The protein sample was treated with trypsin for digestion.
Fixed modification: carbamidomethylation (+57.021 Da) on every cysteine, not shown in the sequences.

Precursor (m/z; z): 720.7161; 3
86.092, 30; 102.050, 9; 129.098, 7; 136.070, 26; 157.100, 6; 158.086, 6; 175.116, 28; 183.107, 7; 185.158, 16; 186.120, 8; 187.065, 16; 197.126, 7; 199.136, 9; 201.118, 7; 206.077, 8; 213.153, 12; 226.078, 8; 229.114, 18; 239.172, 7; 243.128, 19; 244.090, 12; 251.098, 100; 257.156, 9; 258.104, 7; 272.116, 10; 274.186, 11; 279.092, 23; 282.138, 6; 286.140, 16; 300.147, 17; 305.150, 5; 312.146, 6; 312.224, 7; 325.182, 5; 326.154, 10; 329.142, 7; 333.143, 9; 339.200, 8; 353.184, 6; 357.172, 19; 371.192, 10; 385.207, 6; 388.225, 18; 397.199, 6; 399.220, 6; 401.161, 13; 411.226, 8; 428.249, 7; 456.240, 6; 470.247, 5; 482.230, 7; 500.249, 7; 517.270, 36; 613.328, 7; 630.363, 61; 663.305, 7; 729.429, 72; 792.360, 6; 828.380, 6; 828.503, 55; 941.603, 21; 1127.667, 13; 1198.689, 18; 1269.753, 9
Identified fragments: 251.10: a2; 729.43: y6; 630.36: y5; 828.50: y7; 517.27: y4; 175.12: y1; 279.09: b2; 941.60: y8; 1198.69: y11; 388.23: y3; 286.14: internal-LDG; 1127.67: y10; 274.19: y2; 371.19: y3-NH3; 257.16: y2-NH3; 1269.75: y12; 613.33: y5-NH3; 500.25: y4-NH3; 663.31: b6; 792.36: b7; 385.21: internal-LDGV; 157.10: internal-GV
Match: DYLDGVEVAAGELVVLENVR
Assignment confidence: 0.99
Also possible: none in contention
Modifications: none; Molecular formula: C95H154N24O33; Monoisotopic mass: 2159.1110 Da; Mass error: +7.1 ppm; Bond coverage: 14 of 19; Precursor neutral mass: 2159.126 Da; Residues whose order the peaks leave open: D1-Y2, L3-V6, G11-E12